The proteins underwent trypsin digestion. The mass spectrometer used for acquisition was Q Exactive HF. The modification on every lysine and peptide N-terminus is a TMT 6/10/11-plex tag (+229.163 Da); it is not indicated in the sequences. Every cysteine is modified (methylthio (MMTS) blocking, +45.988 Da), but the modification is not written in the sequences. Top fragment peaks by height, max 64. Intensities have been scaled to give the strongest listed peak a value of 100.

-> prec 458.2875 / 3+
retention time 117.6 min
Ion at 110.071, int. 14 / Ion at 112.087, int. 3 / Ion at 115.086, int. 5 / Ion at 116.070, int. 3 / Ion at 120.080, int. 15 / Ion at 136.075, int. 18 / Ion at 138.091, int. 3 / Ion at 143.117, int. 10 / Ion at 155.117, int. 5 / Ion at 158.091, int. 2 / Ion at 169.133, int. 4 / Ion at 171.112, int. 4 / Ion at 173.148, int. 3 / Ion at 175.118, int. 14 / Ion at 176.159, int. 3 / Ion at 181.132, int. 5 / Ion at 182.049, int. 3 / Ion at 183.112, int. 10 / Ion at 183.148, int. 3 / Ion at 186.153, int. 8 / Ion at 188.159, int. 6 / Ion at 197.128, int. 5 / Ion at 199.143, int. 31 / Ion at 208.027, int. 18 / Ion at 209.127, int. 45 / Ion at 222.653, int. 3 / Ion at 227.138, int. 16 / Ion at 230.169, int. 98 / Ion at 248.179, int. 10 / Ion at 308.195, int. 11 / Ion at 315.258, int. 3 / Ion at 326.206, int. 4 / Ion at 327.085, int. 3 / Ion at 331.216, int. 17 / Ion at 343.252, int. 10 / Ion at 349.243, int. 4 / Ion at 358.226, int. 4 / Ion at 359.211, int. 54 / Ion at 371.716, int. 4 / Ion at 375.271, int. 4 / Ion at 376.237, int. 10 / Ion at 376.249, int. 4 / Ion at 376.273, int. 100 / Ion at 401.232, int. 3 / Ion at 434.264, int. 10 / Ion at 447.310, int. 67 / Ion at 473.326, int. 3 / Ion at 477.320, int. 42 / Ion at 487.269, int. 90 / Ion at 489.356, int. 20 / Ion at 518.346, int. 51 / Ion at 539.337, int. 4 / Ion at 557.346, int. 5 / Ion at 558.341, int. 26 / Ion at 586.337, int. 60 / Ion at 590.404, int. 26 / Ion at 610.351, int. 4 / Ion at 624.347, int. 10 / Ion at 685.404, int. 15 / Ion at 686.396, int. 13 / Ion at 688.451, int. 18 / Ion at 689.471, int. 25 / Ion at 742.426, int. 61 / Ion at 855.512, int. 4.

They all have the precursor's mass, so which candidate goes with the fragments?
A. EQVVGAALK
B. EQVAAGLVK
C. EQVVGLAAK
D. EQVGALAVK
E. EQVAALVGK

EQVVGLAAK, labeled C.

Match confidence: 99%
Annotation:
ion	m/z
internal GL-CO	143.117
internal GL	171.112
internal VV	199.143
whole tag	230.169
a1	331.216
b1	359.211
y1	376.273
y2	447.310
b2	487.269
y3	518.346
a3	558.341
b3	586.337
b4	685.404
y5	688.451
b5	742.426
b6	855.512